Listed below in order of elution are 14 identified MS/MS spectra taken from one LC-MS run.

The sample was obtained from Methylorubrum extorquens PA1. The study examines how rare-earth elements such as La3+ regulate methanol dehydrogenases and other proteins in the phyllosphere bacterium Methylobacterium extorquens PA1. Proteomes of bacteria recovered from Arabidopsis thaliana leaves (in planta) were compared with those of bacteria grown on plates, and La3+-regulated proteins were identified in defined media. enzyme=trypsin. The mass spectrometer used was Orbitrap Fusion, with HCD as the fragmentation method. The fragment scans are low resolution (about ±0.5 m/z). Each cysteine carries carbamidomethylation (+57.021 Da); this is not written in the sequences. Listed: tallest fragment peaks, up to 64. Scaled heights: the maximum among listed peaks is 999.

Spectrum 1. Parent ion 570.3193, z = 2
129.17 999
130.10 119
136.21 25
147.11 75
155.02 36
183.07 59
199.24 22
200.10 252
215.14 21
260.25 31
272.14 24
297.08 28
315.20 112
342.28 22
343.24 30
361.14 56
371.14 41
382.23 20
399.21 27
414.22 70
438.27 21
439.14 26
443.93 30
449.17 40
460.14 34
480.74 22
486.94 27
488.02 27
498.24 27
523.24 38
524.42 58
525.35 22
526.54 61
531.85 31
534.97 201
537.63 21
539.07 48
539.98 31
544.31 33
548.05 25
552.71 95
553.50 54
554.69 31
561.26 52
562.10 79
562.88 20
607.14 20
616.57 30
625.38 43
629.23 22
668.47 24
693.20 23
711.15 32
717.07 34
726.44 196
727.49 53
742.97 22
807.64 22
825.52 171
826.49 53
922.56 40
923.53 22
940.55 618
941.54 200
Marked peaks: {"y1": 147.11, "y2": 260.25, "y4": 524.42, "y5": 625.38, "y6": 726.44, "y7": 825.52, "y8": 940.55, "y9(2+)": 534.97, "b2": 200.10, "b3": 315.20, "b4": 414.22, "y1-H2O": 129.17, "y3-H2O": 343.24, "y8-H2O": 922.56, "b2-NH3": 183.07, "b5-NH3": 498.24, "imm. Y": 136.21, "y4 13C": 525.35, "y6 13C": 727.49, "y7 13C": 826.49, "y8 13C": 941.54}
Hits:
* AKDVTTYTLK, probability 99%
Molecular formula: C51H86N12O17

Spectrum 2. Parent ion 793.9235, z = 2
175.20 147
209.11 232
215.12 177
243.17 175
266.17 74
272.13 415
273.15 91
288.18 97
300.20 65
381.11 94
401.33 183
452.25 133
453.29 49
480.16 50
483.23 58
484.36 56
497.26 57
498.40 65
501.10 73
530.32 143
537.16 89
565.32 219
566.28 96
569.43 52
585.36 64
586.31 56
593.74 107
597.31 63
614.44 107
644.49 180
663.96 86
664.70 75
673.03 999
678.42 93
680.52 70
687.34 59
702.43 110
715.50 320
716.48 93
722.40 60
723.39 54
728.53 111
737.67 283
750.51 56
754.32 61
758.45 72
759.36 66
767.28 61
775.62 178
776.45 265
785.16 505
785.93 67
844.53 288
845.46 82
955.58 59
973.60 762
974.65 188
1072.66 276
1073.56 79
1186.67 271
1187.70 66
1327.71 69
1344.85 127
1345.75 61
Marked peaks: {"y1": 175.20, "y2": 288.18, "y4": 530.32, "y6": 715.50, "y7": 844.53, "y8": 973.60, "y9": 1072.66, "y9(2+)": 537.16, "y10": 1186.67, "y11(2+)": 644.49, "y12": 1344.85, "y12(2+)": 673.03, "y13(2+)": 737.67, "b2": 243.17, "b3": 300.20, "b6": 614.44, "y8-H2O": 955.58, "y12-NH3": 1327.71, "y12-H2O(2+)": 663.96, "y13-H2O(2+)": 728.53, "b5-H2O": 497.26, "b5-NH3": 498.40, "b6-NH3": 597.31, "a2": 215.12, "a3": 272.13, "y3 or b4": 401.33, "y10(2+) or b11(2+)": 593.74, "precursor-H2O(2+)": 785.16, "y6 13C": 716.48, "y7 13C": 845.46, "y8 13C": 974.65, "y9 13C": 1073.56, "y10 13C": 1187.70, "y12 13C": 1345.75}
Hits:
* LEGTNVEEGKEIIR, probability 99%
Molecular formula: C67H115N19O25

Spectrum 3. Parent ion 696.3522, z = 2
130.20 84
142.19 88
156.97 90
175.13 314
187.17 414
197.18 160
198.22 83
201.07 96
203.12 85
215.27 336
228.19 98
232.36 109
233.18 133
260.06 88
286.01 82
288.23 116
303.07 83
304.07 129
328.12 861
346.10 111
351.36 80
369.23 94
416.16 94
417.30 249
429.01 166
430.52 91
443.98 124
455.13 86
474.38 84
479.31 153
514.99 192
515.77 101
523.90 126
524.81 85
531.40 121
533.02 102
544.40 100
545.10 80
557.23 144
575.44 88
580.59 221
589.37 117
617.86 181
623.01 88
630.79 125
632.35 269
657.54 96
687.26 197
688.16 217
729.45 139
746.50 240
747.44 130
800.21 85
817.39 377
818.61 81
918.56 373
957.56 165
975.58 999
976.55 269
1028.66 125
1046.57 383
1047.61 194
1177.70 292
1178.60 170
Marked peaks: {"y1": 175.13, "y2": 288.23, "y4": 531.40, "y5": 632.35, "y6": 746.50, "y7": 817.39, "y8": 918.56, "y9": 975.58, "y10": 1046.57, "y10(2+)": 523.90, "y11": 1177.70, "y11(2+)": 589.37, "b2": 215.27, "b4": 417.30, "b5": 474.38, "b6": 575.44, "y6-NH3": 729.45, "y9-H2O": 957.56, "b2-H2O": 197.18, "b3-H2O": 328.12, "a2": 187.17, "y6 13C": 747.44, "y10 13C": 1047.61, "y11 13C": 1178.60}
Hits:
* ITMAGTANTDQLR, probability 99%
Molecular formula: C56H98N18O21S

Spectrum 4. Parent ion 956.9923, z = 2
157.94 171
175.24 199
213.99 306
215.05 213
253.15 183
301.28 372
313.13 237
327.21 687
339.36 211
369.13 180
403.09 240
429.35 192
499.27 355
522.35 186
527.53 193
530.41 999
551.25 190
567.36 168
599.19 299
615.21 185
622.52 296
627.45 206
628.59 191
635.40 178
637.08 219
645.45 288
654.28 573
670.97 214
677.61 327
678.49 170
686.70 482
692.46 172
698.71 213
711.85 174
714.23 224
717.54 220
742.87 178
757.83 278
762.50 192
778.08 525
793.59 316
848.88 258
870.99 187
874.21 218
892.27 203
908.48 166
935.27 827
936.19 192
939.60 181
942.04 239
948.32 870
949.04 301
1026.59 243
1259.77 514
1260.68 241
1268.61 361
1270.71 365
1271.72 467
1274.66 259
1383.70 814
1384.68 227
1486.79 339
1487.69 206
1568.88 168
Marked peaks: {"y1": 175.24, "y5": 530.41, "y6": 645.45, "y12": 1259.77, "b6": 654.28, "b12": 1268.61, "b13": 1383.70, "b13(2+)": 692.46, "y6-H2O": 627.45, "b2-NH3": 253.15, "a3": 313.13, "precursor-H2O(2+)": 948.32, "y12 13C": 1260.68, "b13 13C": 1384.68}
Hits:
* LRAPSEGETVVEDAVQGR, probability 90%
Molecular formula: C79H133N25O30

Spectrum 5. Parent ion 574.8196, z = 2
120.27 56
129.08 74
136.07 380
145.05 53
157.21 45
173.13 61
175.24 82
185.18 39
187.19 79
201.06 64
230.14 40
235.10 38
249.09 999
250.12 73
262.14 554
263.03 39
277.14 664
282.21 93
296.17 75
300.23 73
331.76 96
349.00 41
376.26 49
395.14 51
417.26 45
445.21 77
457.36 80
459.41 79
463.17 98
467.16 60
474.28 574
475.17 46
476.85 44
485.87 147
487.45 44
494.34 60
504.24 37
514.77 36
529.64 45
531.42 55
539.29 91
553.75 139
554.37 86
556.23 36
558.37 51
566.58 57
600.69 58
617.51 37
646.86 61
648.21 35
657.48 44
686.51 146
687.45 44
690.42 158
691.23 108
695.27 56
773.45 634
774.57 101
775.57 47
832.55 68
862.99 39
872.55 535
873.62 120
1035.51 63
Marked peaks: {"y1": 175.24, "y2": 262.14, "y4": 474.28, "y6": 686.51, "y7": 773.45, "y8": 872.55, "y9": 1035.51, "b2": 277.14, "b3": 376.26, "b4": 463.17, "y1-H2O": 157.21, "y5-NH3": 556.23, "b4-H2O": 445.21, "b5-H2O": 558.37, "b6-H2O": 657.48, "a2": 249.09, "imm. Y": 136.07, "y4 13C": 475.17, "y6 13C": 687.45, "y7 13C": 774.57, "y8 13C": 873.62}
Hits:
* LYVSLVPDSR, probability 99%
Molecular formula: C52H85N13O16

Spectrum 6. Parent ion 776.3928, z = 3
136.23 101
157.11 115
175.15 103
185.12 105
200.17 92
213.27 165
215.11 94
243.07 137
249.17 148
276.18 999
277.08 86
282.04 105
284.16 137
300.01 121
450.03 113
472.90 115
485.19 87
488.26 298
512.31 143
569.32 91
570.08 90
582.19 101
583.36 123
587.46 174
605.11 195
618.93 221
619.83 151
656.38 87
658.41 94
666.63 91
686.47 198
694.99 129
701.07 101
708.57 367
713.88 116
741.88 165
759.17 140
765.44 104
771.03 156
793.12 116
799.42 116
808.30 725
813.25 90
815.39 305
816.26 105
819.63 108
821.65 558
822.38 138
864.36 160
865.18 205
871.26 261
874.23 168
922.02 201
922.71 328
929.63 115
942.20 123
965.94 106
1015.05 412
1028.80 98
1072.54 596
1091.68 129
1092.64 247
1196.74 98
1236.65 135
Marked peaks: {"y1": 175.15, "y2": 276.18, "y4": 488.26, "y5": 587.46, "y6": 686.47, "y7": 815.39, "y9": 1091.68, "y14(2+)": 808.30, "y15(2+)": 864.36, "y16(2+)": 922.02, "y19(2+)": 1072.54, "b2": 185.12, "b3": 300.01, "b5": 485.19, "b12": 1236.65, "b12(2+)": 618.93, "b15(2+)": 821.65, "b16(2+)": 871.26, "b3-H2O": 282.04, "b6-H2O": 582.19, "a2 or y1-H2O": 157.11, "b11(2+) or y5-H2O": 569.32, "imm. Y": 136.23, "y7 13C": 816.26}
Hits:
* SPDGQDLPNRGVYLEVVPDTR, probability 99%
Molecular formula: C100H159N29O35

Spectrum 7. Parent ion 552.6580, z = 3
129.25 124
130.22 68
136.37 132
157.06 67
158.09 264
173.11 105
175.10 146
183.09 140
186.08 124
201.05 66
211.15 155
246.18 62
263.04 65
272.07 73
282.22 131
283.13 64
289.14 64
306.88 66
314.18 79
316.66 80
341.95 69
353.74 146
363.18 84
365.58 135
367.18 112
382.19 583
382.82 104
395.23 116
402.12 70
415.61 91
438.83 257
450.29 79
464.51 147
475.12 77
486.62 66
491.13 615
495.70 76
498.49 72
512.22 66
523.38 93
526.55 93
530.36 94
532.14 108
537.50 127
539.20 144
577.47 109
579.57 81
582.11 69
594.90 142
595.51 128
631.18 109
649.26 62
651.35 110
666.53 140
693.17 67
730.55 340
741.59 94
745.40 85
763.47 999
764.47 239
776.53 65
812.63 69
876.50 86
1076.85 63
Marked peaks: {"y1": 175.10, "y5": 579.57, "y6": 666.53, "y7": 763.47, "y8": 876.50, "y8(2+)": 438.83, "y11(2+)": 595.51, "y12(2+)": 631.18, "y14(3+)": 491.13, "b2": 186.08, "b15(2+)": 741.59, "y1-H2O": 157.06, "y7-H2O": 745.40, "b5-NH3": 450.29, "a2 or y1-NH3": 158.09, "y7(2+) or b8-H2O(2+)": 382.19, "y10(2+) or b11(2+)": 539.20, "y7 13C": 764.47}
Hits:
* NAPLALSLLPSGPHLR, probability 99%
Molecular formula: C75H126N22O20

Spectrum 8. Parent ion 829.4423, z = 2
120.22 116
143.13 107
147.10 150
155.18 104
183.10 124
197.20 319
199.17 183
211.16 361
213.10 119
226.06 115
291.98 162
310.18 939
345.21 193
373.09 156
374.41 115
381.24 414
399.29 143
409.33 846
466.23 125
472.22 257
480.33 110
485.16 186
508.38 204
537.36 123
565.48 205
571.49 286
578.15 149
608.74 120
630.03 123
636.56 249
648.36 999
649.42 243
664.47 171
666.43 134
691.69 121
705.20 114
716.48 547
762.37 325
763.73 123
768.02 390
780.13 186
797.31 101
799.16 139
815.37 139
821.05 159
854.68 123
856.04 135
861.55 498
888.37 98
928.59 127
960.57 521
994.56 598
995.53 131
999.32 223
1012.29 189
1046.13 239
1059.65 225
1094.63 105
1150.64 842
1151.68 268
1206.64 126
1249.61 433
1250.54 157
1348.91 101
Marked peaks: {"y6": 648.36, "y9": 994.56, "y11": 1150.64, "y12": 1249.61, "y15(2+)": 780.13, "b2": 197.20, "b3": 310.18, "b4": 409.33, "b5": 508.38, "b6": 565.48, "b7": 664.47, "a5": 480.33, "a6": 537.36, "a7": 636.56, "imm. F": 120.22, "y6 13C": 649.42, "y9 13C": 995.53, "y11 13C": 1151.68, "y12 13C": 1250.54}
Hits:
* VPLVVGVACDPGTFAR, probability 99%
Molecular formula: C74H120N20O21S

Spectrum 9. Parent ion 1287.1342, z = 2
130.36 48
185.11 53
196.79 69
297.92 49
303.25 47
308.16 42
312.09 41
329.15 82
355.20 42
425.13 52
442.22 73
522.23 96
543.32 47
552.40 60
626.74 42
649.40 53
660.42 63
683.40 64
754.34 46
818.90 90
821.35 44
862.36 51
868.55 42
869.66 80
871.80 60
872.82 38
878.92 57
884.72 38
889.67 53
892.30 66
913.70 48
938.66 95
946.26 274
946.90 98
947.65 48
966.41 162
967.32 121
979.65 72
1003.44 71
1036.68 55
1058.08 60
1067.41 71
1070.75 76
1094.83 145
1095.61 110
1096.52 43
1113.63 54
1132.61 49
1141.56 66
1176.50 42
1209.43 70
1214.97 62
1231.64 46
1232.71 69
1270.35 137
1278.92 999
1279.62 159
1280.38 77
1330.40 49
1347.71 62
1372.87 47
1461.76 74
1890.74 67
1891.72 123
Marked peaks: {"y4": 522.23, "y7": 869.66, "y8": 966.41, "y10": 1094.83, "y11": 1231.64, "y18": 1890.74, "y18(2+)": 946.26, "b4": 442.22, "b6": 683.40, "b4-NH3": 425.13, "b5-H2O": 552.40, "b14-H2O": 1461.76, "y8 13C": 967.32}
Hits:
* QLAEQIPSTTSADHGAPFAEIFSR, probability 90%
Molecular formula: C113H173N31O38

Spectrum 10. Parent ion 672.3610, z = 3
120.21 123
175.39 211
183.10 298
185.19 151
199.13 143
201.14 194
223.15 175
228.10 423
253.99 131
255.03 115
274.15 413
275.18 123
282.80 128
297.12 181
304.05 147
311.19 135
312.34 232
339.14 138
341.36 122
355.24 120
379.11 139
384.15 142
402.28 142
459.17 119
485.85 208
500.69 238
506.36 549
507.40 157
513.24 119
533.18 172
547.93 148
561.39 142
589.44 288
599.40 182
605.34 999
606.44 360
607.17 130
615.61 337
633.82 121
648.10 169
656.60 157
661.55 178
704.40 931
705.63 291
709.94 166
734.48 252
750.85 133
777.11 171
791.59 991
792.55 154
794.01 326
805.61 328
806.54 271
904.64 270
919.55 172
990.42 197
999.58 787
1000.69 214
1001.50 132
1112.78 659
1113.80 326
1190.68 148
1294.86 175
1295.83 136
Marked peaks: {"y1": 175.39, "y2": 274.15, "y5": 589.44, "y6": 704.40, "y7": 805.61, "y11(2+)": 615.61, "b3": 228.10, "b4": 341.36, "b6": 513.24, "b14(2+)": 656.60}
Hits:
* GAVIATSDAPLTLTDSLDVR, probability 90%
Molecular formula: C86H147N23O32

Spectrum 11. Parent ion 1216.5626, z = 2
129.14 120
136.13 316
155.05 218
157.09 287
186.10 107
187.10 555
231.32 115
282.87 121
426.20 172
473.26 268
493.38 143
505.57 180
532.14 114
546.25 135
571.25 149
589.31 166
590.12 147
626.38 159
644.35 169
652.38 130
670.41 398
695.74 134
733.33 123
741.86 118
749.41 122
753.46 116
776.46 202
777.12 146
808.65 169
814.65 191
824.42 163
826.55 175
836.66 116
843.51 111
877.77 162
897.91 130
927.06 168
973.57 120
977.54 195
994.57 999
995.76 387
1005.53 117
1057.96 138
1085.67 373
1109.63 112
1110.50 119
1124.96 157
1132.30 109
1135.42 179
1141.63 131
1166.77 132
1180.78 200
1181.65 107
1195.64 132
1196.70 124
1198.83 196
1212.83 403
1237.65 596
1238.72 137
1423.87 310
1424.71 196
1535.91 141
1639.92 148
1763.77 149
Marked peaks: {"y2": 187.10, "y7": 670.41, "y8": 826.55, "y10": 994.57, "y11": 1109.63, "y12": 1180.78, "y13": 1237.65, "y14": 1423.87, "y15(2+)": 777.12, "y16": 1639.92, "b10": 1195.64, "y7-H2O": 652.38, "y10-NH3": 977.54, "b6-H2O": 589.31, "a2": 157.09, "imm. Y": 136.13, "y10 13C": 995.76, "y12 13C": 1181.65, "b10 13C": 1196.70, "y13 13C": 1238.72, "y14 13C": 1424.71}
Hits:
* ALYDGSWSEWGADPARPVETGPA, probability 99%
Molecular formula: C109H154N28O36

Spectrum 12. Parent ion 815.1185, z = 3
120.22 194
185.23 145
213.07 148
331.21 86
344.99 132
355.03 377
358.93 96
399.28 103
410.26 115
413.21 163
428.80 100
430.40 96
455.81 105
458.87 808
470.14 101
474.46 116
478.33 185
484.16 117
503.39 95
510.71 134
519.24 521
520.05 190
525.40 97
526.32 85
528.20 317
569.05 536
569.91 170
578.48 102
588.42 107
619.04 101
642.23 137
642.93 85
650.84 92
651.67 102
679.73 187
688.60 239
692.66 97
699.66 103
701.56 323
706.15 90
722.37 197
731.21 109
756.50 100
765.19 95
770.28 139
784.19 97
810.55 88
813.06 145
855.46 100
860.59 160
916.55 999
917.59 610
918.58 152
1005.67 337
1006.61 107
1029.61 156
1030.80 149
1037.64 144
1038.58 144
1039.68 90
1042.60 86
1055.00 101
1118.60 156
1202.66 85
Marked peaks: {"y6": 722.37, "y7(2+)": 410.26, "y8": 916.55, "y8(2+)": 458.87, "y9": 1029.61, "b6": 756.50, "b7": 855.46, "b9(2+)": 528.20, "b11(2+)": 651.67, "b14(2+)": 813.06, "y3-H2O": 399.28, "b9-H2O": 1037.64, "b10-H2O(2+)": 569.05, "imm. F": 120.22, "y8 13C": 917.59}
Hits:
* QRLQDDVVTVFILPPSFAELR, probability 90%
Molecular formula: C112H179N29O32

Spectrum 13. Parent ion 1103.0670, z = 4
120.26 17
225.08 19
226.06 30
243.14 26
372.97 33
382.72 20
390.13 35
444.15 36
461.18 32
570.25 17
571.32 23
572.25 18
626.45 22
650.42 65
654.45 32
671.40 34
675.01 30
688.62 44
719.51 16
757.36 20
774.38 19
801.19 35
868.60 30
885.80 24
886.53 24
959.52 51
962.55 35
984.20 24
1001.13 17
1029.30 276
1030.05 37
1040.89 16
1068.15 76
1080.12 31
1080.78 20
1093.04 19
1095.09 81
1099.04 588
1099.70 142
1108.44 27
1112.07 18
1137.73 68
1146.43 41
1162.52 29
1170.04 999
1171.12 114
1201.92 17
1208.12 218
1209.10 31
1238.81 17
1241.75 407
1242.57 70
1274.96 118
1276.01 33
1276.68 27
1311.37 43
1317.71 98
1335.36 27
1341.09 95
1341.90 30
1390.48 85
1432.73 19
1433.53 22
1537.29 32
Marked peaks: {"y6": 650.42, "y20(2+)": 1080.12, "y28(3+)": 1029.30, "y33(3+)": 1208.12, "y34(3+)": 1241.75, "b2": 243.14, "b4": 461.18, "b2-NH3": 226.06, "b4-NH3": 444.15, "b5-H2O": 571.32, "b6-NH3": 671.40, "b8-NH3": 886.53, "b21(2+) or y32(3+)": 1170.04, "y37(3+) or b36(3+)": 1341.09}
Hits:
* QNFAQVTNPPIDPIREEAVMSLVSFIGPRPNLLDMEGASR, probability 90%
Molecular formula: C193H310N54O60S2

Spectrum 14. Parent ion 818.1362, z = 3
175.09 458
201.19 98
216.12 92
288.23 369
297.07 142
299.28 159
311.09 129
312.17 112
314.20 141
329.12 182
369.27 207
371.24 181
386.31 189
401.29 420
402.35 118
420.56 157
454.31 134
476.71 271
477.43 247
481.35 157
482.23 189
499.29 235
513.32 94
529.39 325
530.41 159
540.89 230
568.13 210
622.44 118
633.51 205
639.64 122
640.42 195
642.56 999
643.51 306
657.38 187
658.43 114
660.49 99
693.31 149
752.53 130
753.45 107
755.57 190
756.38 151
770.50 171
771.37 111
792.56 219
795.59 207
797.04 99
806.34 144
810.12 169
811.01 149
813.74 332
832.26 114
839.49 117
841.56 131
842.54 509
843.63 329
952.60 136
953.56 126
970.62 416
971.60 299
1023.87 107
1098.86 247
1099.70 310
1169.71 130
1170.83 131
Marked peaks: {"y1": 175.09, "y2": 288.23, "y3": 401.29, "y3(2+)": 201.19, "y4": 529.39, "y6": 755.57, "y7": 842.54, "y10": 1169.71, "b2": 216.12, "b3": 329.12, "b4": 386.31, "b5": 499.29, "b7": 657.38, "b8": 770.50, "b5-H2O": 481.35, "b8-H2O": 752.53, "b9-H2O": 839.49, "b13-H2O(2+)": 633.51, "b16-H2O(2+)": 797.04, "y11-H2O(2+) or b7-NH3": 640.42, "b13(2+) or y5": 642.56, "b10-H2O or y8-H2O": 952.60, "y8 or b10": 970.62, "y3 13C": 402.35, "b8 13C": 771.37, "y7 13C": 843.63}
Hits:
* QSLGISALSLANQAQQSILQLLR, probability 99%
Molecular formula: C106H186N32O34